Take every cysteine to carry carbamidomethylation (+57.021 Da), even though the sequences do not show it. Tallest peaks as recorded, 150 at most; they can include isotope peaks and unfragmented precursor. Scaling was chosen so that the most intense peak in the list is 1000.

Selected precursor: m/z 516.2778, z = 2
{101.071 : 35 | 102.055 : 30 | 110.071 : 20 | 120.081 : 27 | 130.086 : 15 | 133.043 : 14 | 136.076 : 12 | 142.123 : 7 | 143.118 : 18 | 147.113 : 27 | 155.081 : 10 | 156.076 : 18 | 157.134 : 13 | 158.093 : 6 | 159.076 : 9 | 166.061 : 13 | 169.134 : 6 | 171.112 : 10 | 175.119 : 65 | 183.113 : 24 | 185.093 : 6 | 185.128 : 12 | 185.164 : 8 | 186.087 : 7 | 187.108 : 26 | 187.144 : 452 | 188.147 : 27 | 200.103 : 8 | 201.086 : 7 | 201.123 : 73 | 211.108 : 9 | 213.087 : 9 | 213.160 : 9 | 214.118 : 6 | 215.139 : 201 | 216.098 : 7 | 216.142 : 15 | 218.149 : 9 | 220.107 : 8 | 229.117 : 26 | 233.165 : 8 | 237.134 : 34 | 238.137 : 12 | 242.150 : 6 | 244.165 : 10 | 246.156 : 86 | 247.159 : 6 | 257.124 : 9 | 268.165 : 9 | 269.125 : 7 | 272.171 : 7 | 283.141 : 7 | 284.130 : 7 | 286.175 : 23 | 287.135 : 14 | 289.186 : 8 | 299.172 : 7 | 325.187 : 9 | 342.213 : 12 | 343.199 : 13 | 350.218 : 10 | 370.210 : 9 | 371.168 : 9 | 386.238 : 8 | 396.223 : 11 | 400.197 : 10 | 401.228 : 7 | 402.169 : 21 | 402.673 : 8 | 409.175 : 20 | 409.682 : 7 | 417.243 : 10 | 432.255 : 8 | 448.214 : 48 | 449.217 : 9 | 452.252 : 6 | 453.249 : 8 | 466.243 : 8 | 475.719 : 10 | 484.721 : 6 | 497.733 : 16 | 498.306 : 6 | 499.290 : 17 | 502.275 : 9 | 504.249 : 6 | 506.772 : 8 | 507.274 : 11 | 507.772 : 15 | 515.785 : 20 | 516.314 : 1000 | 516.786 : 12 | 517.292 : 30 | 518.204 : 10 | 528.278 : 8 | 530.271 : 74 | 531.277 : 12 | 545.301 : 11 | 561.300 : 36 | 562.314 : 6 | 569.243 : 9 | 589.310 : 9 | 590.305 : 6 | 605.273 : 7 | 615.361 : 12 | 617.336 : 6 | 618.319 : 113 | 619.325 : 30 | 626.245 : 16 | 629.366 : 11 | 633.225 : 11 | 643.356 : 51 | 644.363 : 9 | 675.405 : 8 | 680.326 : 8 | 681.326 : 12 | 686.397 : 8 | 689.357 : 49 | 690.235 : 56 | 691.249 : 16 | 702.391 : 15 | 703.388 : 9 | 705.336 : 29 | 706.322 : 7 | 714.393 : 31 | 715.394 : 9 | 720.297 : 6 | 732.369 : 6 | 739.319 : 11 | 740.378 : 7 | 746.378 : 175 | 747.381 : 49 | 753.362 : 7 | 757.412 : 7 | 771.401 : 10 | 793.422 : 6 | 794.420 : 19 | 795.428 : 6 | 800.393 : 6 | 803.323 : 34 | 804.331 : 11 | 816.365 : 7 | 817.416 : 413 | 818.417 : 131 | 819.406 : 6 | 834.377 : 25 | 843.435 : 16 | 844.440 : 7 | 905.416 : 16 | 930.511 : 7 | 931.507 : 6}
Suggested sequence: TLAGAGISDAR
Chance of being right: 0.99
Mass error: +0.3 ppm | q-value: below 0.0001 | Residues whose order the peaks leave open: T1-L2, S8-D9
Peak annotations:
mz,ion
143.12,internal GI-CO
157.13,internal LA-CO
158.09,y1-NH3
171.11,internal GI
175.12,y1
183.11,internal IS-H2O
185.13,internal LA
186.09,internal GAG
187.14,a2
188.15,a2 isotope
200.10,internal AGA
201.12,internal IS
215.14,b2
216.14,b2 isotope
242.15,internal LAG
246.16,y2
247.16,y2 isotope
257.12,internal AGAG
268.17,b3-H2O
286.18,b3
299.17,internal GAGI
325.19,b4-H2O
343.20,b4
396.22,b5-H2O
448.21,y4
449.22,y4 isotope
453.25,b6-H2O
507.27,prec-H2O++
561.30,y5
618.32,y6
619.33,y6 isotope
689.36,y7
746.38,y8
747.38,y8 isotope
800.39,y9-NH3
817.42,y9
818.42,y9 isotope
Apparently also in the isolation window: RPFEIAECQQAAK (3+, m/z 516.59): y1 147.11, y2 218.15, y3 289.19, b3 401.23, y4 417.24, b4 530.27, y5 545.30, b5 643.36, y6 705.34, b6 714.39, y7 834.38, b7 843.44, y8 905.42

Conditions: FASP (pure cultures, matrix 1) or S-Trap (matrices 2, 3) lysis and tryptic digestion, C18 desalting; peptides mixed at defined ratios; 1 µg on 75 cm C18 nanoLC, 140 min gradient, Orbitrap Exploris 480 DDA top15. The digesting enzyme was trypsin. Instrument: Orbitrap Exploris 480 (fragmentation by HCD).